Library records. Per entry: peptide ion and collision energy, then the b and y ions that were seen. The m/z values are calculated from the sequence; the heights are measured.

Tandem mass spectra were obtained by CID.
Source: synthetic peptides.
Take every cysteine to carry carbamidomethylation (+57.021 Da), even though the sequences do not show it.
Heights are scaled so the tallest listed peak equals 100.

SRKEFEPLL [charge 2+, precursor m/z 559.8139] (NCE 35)
    244.140;2 b2+
    245.186;5 y2+
    342.239;16 y3+
    372.235;2 b3+
    389.198;1 b6++
    438.247;10 y7++
    471.281;7 y4+
    494.267;100 b8++
    501.278;3 b4+
    516.298;1 y8++
    648.346;6 b5+
    777.389;44 b6+
    874.442;3 b7+
    875.487;1 y7+
    987.526;3 b8+

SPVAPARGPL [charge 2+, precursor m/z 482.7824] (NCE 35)
    185.092;6 b2+
    284.160;23 b3+
    286.176;2 y3+
    305.687;22 y6++
    355.198;51 b4+
    390.740;5 y8++
    417.235;5 b9++
    439.266;11 y9++
    442.277;1 y4+
    610.367;100 y6+
    679.389;4 b7+
    681.404;42 y7+
    780.473;13 y8+

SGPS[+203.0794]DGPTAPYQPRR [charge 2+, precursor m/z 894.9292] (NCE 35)
    428.273;1 y3+
    444.246;3 y7++
    494.770;1 y8++
    543.296;2 y9++
    571.807;100 y10++
    629.320;1 y11++
    774.376;1 y12++
    816.448;3 y6+
    822.902;1 y13++
    851.413;2 y14++
    1142.607;9 y10+
    1614.740;2 b14+

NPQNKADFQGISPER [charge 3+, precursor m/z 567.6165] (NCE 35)
    175.119;3 y1+
    201.111;1 y3++
    212.103;1 b2+
    244.627;3 y4++
    301.169;1 y5++
    340.162;5 b3+
    384.685;17 b7++
    393.709;5 y7++
    401.214;32 y3+
    454.204;4 b4+
    458.220;12 b8++
    467.243;17 y8++
    488.246;87 y4+
    522.249;46 b9++
    524.757;4 y9++
    550.760;17 b10++
    582.299;3 b5+
    601.330;24 y5+
    607.302;36 b11++
    624.323;13 y11++
    650.818;13 b12++
    653.337;3 b6+
    658.352;100 y6+
    681.344;36 y12++
    745.373;18 y13++
    763.865;5 b14++
    768.363;9 b7+
    786.410;13 y7+
    793.900;10 y14++
    915.432;8 b8+
    933.479;3 y8+
    1100.512;3 b10+

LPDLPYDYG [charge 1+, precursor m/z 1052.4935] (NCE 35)
    326.171;6 b3+
    439.255;10 b4+
    517.193;2 y4+
    536.308;3 b5+
    614.246;100 y5+
    699.371;12 b6+
    727.330;22 y6+
    814.398;80 b7+
    939.409;15 y8+
    977.461;50 b8+

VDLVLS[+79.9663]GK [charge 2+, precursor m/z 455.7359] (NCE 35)
    147.113;1 y1+
    204.134;4 y2+
    215.103;51 b2+
    328.187;38 b3+
    348.688;11 y6++
    371.133;32 y3+
    427.255;66 b4+
    484.217;66 y4+
    540.339;13 b5+
    583.285;56 y5+
    696.369;100 y6+
    764.359;2 b7+
    811.396;15 y7+

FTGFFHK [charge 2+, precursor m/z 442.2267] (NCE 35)
    147.113;4 y1+
    249.123;31 b2+
    284.172;3 y2+
    306.145;1 b3+
    318.169;7 y5++
    368.692;16 y6++
    431.240;8 y3+
    453.213;1 b4+
    578.309;6 y4+
    600.282;2 b5+
    635.330;100 y5+
    736.378;16 y6+
    737.341;17 b6+

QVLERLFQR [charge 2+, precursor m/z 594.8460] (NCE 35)
    175.119;29 y1+
    228.134;15 b2+
    303.178;17 y2+
    313.685;2 b5++
    341.218;9 b3+
    360.219;100 y5++
    370.227;2 b6++
    424.741;9 y6++
    443.761;4 b7++
    450.246;44 y3+
    470.261;8 b4+
    481.283;35 y7++
    507.790;10 b8++
    530.817;33 y8++
    563.330;94 y4+
    626.362;16 b5+
    719.431;32 y5+
    739.446;11 b6+
    848.474;4 y6+
    886.515;19 b7+
    961.558;9 y7+
    1014.573;91 b8+

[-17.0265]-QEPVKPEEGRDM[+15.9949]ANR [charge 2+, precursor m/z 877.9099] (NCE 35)
    338.135;5 b3+
    360.199;3 y3+
    418.196;1 y7++
    437.203;4 b4+
    482.717;1 y8++
    489.232;3 b9++
    507.234;30 y4+
    565.298;2 b5+
    595.765;9 y10++
    622.261;6 y5+
    659.812;9 y11++
    662.351;4 b6+
    709.346;2 y12++
    757.873;97 y13++
    778.362;1 y6+
    790.854;1 b14++
    791.393;15 b7+
    835.384;16 y7+
    920.436;11 b8+
    964.427;11 y8+
    1093.469;1 y9+
    1133.559;13 b10+
    1190.522;9 y10+
    1248.585;100 b11+
    1580.701;5 b14+

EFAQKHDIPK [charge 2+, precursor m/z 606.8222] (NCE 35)
    244.166;54 y2+
    277.118;3 b2+
    302.658;3 b5++
    348.155;15 b3+
    357.250;34 y3+
    369.219;1 y6++
    433.248;2 y7++
    468.767;23 y8++
    472.277;10 y4+
    476.214;10 b4+
    485.243;4 b8++
    533.769;9 b9++
    542.301;32 y9++
    609.336;1 y5+
    737.430;14 y6+
    856.395;38 b7+
    865.489;8 y7+
    936.526;9 y8+
    969.479;100 b8+
    1066.532;2 b9+

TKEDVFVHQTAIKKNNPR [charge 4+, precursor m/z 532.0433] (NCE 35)
    230.150;6 b2+
    272.172;3 y2+
    314.680;5 y5++
    359.193;3 b3+
    378.727;3 y6++
    386.215;7 y3+
    419.547;2 b11+++
    435.269;2 y7++
    436.249;18 y11+++
    469.272;7 y12+++
    470.788;3 y8++
    474.219;7 b4+
    478.745;4 b8++
    500.258;10 y4+
    518.295;12 y13+++
    521.312;14 y9++
    542.775;2 b9++
    551.318;29 y14+++
    573.288;2 b5+
    585.341;10 y10++
    589.660;21 y15+++
    593.299;2 b10++
    628.353;10 y5+
    632.674;100 y16+++
    653.871;14 y11++
    675.373;4 y17+++
    685.359;4 b12++
    703.405;7 y12++
    720.356;3 b6+
    749.407;1 b13++
    756.448;2 y6+
    776.939;15 y13++
    819.425;4 b7+
    826.473;3 y14++